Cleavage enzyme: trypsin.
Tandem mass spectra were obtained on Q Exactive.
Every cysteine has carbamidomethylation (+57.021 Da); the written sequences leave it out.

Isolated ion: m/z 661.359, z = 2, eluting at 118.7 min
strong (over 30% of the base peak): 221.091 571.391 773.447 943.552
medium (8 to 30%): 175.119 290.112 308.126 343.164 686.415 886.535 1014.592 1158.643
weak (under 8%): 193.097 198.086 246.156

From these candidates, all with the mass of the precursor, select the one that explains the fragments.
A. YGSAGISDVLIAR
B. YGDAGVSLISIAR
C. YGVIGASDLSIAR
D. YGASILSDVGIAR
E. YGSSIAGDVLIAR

Best fit: A
Compare the matched b and y ions: 11 for A, 4 for B, 4 for C, 5 for D and 8 for E.

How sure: 99%
Ion assignments:
- y7, 773.447
- y9, 943.552
- b2, 221.091
- y5, 571.391
- y10, 1014.592
- y1, 175.119
- b3-H2O, 290.112
- y8, 886.535
- y12, 1158.643
- y6, 686.415
- b3, 308.126
- y2, 246.156
- a2, 193.097